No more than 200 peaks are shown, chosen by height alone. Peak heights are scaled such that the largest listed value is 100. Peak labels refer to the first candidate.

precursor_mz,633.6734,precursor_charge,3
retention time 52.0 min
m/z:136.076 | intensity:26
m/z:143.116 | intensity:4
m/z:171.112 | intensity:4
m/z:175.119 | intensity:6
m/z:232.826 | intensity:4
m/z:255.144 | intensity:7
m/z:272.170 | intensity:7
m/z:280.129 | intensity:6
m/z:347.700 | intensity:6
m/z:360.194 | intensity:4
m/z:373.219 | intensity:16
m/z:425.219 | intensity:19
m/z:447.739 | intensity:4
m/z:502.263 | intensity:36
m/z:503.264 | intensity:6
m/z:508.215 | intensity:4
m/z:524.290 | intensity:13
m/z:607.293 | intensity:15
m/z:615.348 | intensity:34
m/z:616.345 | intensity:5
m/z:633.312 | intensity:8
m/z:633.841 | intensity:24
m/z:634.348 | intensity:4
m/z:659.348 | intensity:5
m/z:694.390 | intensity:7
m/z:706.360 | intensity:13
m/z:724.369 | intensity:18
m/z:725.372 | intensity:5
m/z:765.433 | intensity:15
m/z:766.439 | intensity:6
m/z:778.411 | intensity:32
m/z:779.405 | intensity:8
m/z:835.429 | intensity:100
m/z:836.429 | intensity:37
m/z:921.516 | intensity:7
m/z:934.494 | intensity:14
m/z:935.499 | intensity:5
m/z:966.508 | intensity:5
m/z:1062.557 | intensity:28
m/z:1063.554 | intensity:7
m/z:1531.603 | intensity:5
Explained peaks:
175.12	y1+ +R
272.17	y2+ +P
373.22	y3+ +T
502.26	y4+ +E
615.35	y5+ +I
778.41	y6+ +Y
835.43	y7+ +G
934.49	y8+ +V
1062.56	y10+ +GA
724.37	b7+
255.14	y2-NH3+
280.13	b3-H2O+
508.22	b5-H2O+
607.29	b6-H2O+
706.36	b7-H2O+
143.12	internal IG-CO
171.11	internal IG
425.22	internal PPMV
524.29	internal PPMVV
136.08	Y immonium
503.26	y4+ isotope
725.37	b7+ isotope
836.43	y7+ isotope
935.50	y8+ isotope
1063.55	y10+ isotope
Rank 1: EAPPMVVIGAVGYIETPR
Match probability: 99%
Mods: none
Theoretical neutral mass: 1897.9972 Da
Cleavages seen: 10 of 17
From protein: 60S ribosomal protein L3 (NEZAVI_LOCUS2120, A0A9P0E530)
Position in protein: 80-97
Species: Nezara viridula
Precursor neutral mass: 1897.998 Da
Peptide ends: one end was not made by the enzyme

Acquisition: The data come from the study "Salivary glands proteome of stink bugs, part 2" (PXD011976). The sample was sourced from Nezara viridula. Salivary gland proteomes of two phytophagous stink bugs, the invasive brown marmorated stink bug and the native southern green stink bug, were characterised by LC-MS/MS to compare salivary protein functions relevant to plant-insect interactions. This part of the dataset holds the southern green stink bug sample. Conditions of this sample: material: salivary glands; sex and stage: mature female; extract: soluble protein extract, trypsin digest. Proteins were cut into peptides with trypsin. For these measurements the instrument was Q Exactive Plus.